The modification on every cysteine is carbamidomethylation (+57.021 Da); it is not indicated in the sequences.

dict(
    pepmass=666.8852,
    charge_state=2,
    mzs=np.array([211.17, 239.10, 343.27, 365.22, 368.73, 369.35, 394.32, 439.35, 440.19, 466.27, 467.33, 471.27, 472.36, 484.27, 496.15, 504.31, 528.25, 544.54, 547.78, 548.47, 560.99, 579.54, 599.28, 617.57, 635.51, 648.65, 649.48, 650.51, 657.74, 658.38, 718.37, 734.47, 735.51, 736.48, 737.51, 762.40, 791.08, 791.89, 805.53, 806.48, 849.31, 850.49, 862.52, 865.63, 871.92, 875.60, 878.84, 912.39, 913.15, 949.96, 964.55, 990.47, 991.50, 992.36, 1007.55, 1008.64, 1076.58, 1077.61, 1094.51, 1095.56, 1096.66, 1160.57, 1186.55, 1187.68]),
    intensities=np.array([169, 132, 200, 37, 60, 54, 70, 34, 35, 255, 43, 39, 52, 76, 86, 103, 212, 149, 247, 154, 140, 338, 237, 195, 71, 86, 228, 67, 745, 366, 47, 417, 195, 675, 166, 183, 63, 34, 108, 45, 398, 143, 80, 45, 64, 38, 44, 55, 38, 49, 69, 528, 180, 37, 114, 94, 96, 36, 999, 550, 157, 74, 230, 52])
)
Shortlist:
* (+26)-VLSGTIHAGQPVK: 0.45
* something unlisted: 0.55
Observed mass: 1331.756 Da
Annotated peaks:
  211.17 a2
  239.10 b2
  343.27 y3
  365.22 b4-H2O
  368.73 y7++
  466.27 b5-H2O
  467.33 b5-H2O M+1
  471.27 y4
  484.27 b5
  504.31 y10++
  528.25 y5
  547.78 y11++
  599.28 y6
  657.74 parent-H2O++
  718.37 y7-H2O
  734.47 b7
  735.51 b7 M+1
  736.48 y7
  737.51 y7 M+1
  805.53 b8
  806.48 b8 M+1
  849.31 y8
  850.49 y8 M+1
  862.52 b9
  990.47 b10
  991.50 b10 M+1
  1007.55 y10
  1076.58 y11-H2O
  1077.61 y11-H2O M+1
  1094.51 y11
  1095.56 y11 M+1
  1186.55 b12
  1187.68 b12 M+1

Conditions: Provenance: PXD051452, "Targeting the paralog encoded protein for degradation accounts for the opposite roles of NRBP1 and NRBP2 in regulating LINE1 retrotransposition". The sample was taken from Homo sapiens. Sample conditions: strain: MCF-7; material: cells; extract: immunoprecipitate, in-gel trypsin digest. Enzymatic digestion was performed using trypsin. Low-resolution MS/MS; allow 0.5 m/z on fragment masses.